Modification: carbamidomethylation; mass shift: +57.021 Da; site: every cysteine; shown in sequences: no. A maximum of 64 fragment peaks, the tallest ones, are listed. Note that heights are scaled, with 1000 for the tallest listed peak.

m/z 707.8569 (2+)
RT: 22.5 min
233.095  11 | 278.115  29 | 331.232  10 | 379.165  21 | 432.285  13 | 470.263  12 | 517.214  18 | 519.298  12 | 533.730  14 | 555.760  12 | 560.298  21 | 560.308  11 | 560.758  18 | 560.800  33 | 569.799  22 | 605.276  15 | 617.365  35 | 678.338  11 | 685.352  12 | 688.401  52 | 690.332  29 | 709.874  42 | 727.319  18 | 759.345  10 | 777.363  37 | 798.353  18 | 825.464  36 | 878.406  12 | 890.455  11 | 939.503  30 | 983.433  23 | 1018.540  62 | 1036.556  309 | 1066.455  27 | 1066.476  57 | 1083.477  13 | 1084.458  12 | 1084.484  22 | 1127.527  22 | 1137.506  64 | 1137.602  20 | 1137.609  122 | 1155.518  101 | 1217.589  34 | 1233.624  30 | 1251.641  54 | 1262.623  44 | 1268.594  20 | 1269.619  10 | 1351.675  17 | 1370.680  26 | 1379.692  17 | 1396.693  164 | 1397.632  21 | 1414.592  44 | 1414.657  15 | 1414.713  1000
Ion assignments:
m/z 331.23: y3
m/z 432.29: y4
m/z 617.37: y6
m/z 688.40: y7
m/z 825.46: y8
m/z 939.50: y9
m/z 470.26: y9^2+
m/z 1036.56: y10
m/z 1137.60: y11
m/z 1251.64: y12
m/z 278.12: b2
m/z 379.17: b3
m/z 727.32: b6
m/z 798.35: b7
m/z 983.43: b9
m/z 1084.48: b10
m/z 1155.52: b11
m/z 1268.59: b12
m/z 1018.54: y10-18
m/z 560.30: y11-18^2+
m/z 560.80: y11-17^2+
m/z 1233.62: y12-18
m/z 1066.48: b10-18
m/z 533.73: b10-18^2+
m/z 1137.51: b11-18
m/z 1127.53: a11
m/z 1414.71: prec
m/z 605.28: int(PNHANA)
Peptide candidates:
- YNTPNHANATAIK, 99%
Formula: C61H95N19O20; Calculated monoisotopic mass: 1413.7001 Da; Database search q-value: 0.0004; Taxon: Chryseobacterium nematophagum; Observed mass: 1413.699 Da

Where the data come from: The origin of the sample is Chryseobacterium nematophagum. Protease used: trypsin. Acquired on timsTOF HT.